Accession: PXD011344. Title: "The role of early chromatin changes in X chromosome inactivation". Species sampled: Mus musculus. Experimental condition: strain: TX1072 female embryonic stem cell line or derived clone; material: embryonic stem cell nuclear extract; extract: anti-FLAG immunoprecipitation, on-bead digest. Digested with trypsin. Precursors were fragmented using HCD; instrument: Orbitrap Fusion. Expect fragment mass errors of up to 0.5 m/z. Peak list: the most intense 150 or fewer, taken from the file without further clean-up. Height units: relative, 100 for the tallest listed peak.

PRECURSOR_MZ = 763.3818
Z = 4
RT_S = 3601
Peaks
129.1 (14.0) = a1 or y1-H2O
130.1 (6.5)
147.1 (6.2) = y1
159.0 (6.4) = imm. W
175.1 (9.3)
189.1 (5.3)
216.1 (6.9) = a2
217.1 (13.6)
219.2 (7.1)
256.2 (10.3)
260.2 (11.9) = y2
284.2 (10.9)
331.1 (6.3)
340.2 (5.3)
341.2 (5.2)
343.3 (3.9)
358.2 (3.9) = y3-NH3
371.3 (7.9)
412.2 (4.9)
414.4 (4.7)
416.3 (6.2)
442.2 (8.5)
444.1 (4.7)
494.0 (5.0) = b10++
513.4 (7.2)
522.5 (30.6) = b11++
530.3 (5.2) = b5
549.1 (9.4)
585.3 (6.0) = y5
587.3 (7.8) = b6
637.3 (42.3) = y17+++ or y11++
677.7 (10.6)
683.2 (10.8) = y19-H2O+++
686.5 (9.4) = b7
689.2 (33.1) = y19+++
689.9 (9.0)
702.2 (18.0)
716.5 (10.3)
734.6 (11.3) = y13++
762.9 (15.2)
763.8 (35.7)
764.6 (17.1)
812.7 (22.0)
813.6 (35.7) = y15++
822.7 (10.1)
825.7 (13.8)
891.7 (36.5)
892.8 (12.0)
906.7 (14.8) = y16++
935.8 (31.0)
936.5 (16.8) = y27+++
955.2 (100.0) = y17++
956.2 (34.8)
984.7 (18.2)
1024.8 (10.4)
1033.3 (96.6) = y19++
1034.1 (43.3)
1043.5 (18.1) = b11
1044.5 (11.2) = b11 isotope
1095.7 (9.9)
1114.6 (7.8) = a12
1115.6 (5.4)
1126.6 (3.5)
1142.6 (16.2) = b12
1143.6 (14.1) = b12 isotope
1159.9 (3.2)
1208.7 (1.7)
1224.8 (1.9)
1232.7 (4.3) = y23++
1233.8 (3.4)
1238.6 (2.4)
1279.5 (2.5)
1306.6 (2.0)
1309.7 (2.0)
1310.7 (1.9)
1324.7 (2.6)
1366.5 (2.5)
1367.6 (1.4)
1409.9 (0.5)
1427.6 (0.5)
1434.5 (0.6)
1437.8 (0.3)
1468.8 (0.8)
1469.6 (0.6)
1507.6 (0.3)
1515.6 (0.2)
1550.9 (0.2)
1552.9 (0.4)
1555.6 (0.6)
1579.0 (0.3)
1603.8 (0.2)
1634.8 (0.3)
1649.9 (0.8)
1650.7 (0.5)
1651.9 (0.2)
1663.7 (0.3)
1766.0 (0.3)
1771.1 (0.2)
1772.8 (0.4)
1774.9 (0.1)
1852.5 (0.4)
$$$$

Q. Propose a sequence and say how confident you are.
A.
- RSTGQGVEGNGVPWGTPPRDSGWSPLDIK [99%]

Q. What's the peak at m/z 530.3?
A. m/z 530.3 = b5; the first 5 residues (RSTGQ), charge 1+.

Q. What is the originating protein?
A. RIKEN cDNA 2900026A02 gene (2900026A02Rik, A0A1B0GR85), residues 1343 to 1371.

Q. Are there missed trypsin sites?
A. 2; cleavage was missed after R1 and R19.

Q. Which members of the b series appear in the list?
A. b5, b6, b7, b10, b11 and b12.